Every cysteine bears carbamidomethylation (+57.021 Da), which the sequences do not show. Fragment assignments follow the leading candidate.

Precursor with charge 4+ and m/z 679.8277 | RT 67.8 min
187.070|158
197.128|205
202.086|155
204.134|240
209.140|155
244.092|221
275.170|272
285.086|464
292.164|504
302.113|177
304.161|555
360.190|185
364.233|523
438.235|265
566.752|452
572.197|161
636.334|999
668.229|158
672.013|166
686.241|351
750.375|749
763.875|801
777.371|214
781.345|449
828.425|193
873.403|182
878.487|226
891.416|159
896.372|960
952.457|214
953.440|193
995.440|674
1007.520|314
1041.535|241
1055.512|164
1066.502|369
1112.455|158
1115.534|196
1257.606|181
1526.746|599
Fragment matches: y2 +GK = 204.134 | y3 +A = 275.170 | y4 +Y = 438.235 | y6 +PT = 636.334 | y7 +N = 750.375 | y9 +YK = 1041.535 | y11 +SE = 1257.606 | y14 +PAT = 1526.746 | y14^2 = 763.875 | y18^2 = 1007.520 | y18^3 = 672.013 | b2 +WD = 302.113 | b6-17 = 686.241 | internal-GE = 187.070 | internal-PV = 197.128 | internal-EN = 244.092 | internal-YK = 292.164 | internal-PVY = 360.190
Top hit: WDTGENPVYKPATSEYKNPTYAGK - fairly high
Mods: none
Elemental formula: C123H178N30O40
Monoisotopic mass: 2715.2817 Da
Precursor mass error: +0.0 ppm
Backbone bonds with an ion: 10 of 23
Protein's organism: Mytilus edulis
Neutral mass: 2715.282 Da
Stretches of unproven order: W1-D2, T3-N6, P7-K10, P11-T13, S14-E15, Y16-K17, P19-T20, G23-K24

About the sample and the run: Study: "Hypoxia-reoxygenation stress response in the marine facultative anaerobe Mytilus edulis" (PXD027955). Origin (species): Mytilus edulis. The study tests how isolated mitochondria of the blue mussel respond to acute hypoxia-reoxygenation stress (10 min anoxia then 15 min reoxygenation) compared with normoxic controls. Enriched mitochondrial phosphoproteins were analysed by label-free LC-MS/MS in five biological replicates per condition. Recorded for this sample: material: digestive gland mitochondria; extract: phosphoprotein enrichment; treatment: hypoxia-reoxygenation (10 min anoxia, 15 min reoxygenation). The digesting enzyme was trypsin. Note that the instrument was Q Exactive.